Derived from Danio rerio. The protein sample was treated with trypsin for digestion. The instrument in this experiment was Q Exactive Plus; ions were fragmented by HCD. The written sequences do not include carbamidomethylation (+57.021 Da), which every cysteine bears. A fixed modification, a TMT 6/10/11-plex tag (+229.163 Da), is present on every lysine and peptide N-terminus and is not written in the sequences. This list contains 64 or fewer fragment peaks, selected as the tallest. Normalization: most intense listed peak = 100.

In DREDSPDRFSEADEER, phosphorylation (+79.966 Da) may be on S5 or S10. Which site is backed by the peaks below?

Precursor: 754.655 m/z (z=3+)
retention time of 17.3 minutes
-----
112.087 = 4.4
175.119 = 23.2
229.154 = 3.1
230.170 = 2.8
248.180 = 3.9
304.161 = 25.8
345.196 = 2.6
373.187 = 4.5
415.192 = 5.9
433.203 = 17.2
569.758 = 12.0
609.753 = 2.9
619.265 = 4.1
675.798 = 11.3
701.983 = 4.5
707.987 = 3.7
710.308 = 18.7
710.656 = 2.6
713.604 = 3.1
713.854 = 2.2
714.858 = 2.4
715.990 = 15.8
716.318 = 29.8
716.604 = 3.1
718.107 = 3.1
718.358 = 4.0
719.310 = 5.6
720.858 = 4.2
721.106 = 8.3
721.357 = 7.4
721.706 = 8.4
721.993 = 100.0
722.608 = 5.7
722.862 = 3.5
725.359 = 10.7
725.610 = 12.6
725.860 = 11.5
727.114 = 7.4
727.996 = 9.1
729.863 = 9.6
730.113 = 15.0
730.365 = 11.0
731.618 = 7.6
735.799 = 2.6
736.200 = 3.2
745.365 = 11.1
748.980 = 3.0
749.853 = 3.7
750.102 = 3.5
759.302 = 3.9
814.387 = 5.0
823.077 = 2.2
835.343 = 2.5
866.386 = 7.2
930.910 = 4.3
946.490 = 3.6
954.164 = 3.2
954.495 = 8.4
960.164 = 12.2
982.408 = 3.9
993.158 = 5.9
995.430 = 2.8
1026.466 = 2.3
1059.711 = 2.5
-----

The modification lies on S5, hence DREDS[Phospho]PDRFSEADEER. The site that agrees with y9++ at 569.758, y11++ at 675.798 and y8+ at 982.408 is S5 and not S10.

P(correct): 99%
Fragment ions:
* 112.087 = imm(R-NH3)
* 175.119 = y1+
* 230.170 = tag ion
* 304.161 = y2+
* 345.196 = b1+
* 373.187 = b4++
* 415.192 = y3-H2O+
* 433.203 = y3+
* 569.758 = y9++
* 619.265 = y5+
* 675.798 = y11++
* 710.308 = y12-H3PO4++
* 721.993 = precursor-H3PO4+++
* 745.365 = b4+
* 748.980 = precursor-NH3+++
* 759.302 = y12++
* 814.387 = b5-H3PO4+
* 835.343 = y7+
* 866.386 = b13-H3PO4++
* 930.910 = b14-H3PO4++
* 982.408 = y8+
* 995.430 = b15-H3PO4++
* 1026.466 = b7-H3PO4+